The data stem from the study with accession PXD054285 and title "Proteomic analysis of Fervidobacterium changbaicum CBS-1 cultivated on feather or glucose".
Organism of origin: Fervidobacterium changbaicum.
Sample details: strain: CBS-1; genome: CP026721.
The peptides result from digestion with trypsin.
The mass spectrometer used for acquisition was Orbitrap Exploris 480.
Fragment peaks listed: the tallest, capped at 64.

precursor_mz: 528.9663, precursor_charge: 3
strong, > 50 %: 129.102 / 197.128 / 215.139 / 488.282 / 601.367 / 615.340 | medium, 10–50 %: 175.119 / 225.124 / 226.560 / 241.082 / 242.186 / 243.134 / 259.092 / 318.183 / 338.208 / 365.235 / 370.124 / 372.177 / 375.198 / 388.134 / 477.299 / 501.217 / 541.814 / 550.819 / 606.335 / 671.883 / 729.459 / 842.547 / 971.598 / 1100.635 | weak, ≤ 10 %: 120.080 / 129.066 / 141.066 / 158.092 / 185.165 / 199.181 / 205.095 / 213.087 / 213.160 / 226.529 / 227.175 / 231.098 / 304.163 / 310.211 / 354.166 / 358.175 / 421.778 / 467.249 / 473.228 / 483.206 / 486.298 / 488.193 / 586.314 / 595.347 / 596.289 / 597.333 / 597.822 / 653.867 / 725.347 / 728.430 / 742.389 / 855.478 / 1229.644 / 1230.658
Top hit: ELLEEELKIIAER (secure, 99%)
Formula: C70H121N17O24
Calculated mass: 1583.8770 Da
Matched intensity: 77%
Bond coverage: 12 of 12
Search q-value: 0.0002
Protein match: Glycosyl transferase family 1 (CBS1_00240, A0ABX5QPF0)
Ions assigned: y1 175.119; y2 304.163; y3 375.198; y4 488.282; y5 601.367; y6 729.459; y6^2 365.235; y7 842.547; y7^2 421.778; y8 971.598; y8^2 486.298; y9 1100.635; y9^2 550.819; y10^2 615.340; y11^2 671.883; y12^2 728.430; b2 243.134; y1-NH3 158.092; y3-NH3 358.175; y9-H2O^2 541.814; y10-H2O^2 606.335; b2-H2O 225.124; b3-H2O 338.208; b4-H2O 467.249; b5-H2O 596.289; b10-NH3^2 597.333; a2 215.139; internal LL-CO 199.181; internal LL 227.175; internal EE-CO 231.098; internal EE-H2O 241.082; internal LK 242.186; internal EE 259.092; internal LEE-H2O 354.166; internal EEE-H2O 370.124; internal LEE 372.177; internal EEE 388.134; internal LEEE 501.217